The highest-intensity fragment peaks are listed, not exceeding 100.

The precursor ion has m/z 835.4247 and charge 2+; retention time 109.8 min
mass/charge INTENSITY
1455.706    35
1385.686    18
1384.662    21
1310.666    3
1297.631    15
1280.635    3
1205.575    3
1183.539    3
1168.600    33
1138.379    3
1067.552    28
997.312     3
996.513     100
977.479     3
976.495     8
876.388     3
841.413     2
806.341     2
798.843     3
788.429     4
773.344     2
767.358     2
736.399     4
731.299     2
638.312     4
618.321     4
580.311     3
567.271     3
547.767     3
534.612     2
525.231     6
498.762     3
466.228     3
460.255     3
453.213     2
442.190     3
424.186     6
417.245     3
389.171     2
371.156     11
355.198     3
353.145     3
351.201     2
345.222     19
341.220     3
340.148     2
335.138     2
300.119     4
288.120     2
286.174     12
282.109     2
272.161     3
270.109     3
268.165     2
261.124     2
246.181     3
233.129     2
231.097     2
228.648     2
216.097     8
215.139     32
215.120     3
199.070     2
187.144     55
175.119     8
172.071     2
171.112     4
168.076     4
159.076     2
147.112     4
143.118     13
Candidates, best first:
  TIASETAPYYLDAVR (likely)
  TLASETAPYYLDAVR (long shot)
Observed mass: 1668.835 Da
What each peak is (top candidate): 175.12 [y1 +R], 345.22 [y3 +AV], 460.26 [y4 +D], 736.40 [y6 +YL], 996.51 [y8 +PY], 498.76 [y8^2], 1067.55 [y9 +A], 1168.60 [y10 +T], 1297.63 [y11 +E], 1384.66 [y12 +S], 1455.71 [y13 +A], 215.14 [b2 +TI], 286.17 [b3 +A], 1280.64 [y11-NH3], 268.17 [b3-H2O], 355.20 [b4-H2O], 187.14 [a2], 143.12 [int. AV-CO], 159.08 [int. AS], 171.11 [int. AV], 231.10 [int. ET], 233.13 [int. PY-CO], 261.12 [int. PY], 270.11 [int. ASE-H2O], 272.16 [int. IAS], 288.12 [int. ASE], 424.19 [int. PYY]

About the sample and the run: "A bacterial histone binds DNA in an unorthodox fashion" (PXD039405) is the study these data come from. Conditions of this sample: organism: Bdellovibrio bacteriovorus; material: cells; extract: whole cell extract; method: Q Exactive, HCD, 120 min gradient. Proteins were cut into peptides with trypsin. Frag. method: HCD.